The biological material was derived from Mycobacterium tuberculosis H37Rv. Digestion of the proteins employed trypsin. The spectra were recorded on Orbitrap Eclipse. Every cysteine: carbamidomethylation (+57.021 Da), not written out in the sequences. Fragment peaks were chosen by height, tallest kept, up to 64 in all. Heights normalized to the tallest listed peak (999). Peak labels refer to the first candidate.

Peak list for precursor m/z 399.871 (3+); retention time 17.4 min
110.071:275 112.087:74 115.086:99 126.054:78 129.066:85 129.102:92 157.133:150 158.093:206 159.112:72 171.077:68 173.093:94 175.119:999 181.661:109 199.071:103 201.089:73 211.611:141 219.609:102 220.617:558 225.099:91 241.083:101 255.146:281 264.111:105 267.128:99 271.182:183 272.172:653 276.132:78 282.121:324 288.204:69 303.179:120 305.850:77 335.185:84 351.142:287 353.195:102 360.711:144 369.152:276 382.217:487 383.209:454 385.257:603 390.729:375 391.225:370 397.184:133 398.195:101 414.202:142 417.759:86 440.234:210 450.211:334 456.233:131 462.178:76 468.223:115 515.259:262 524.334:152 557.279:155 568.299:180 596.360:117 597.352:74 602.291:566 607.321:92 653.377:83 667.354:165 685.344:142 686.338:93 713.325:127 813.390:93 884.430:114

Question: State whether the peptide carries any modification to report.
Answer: Nope.

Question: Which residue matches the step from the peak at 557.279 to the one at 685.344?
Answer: A gap of 128.065 fits glutamine (Q), residue mass 128.059.

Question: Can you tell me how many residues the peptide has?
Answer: Number of residues: 11.

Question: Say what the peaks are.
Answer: y1 at 175.119, y4 at 456.233, y5 at 557.279, y6 at 685.344, y7 at 813.390, y8 at 884.430, y1-NH3 at 158.093, y7-H2O++ at 398.195, a2 at 157.133, Imm-H at 110.071, Imm-R-NH3 at 112.087

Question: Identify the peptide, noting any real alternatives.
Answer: LAEAQQTHSGR
How sure: almost certain
Next best: none
Likely also present: SGHSVQSDQPR (3+, m/z 399.86): y2 at 272.172, b3 at 282.121, b4 at 369.152, b5 at 468.223, y4 at 515.259, y5 at 602.291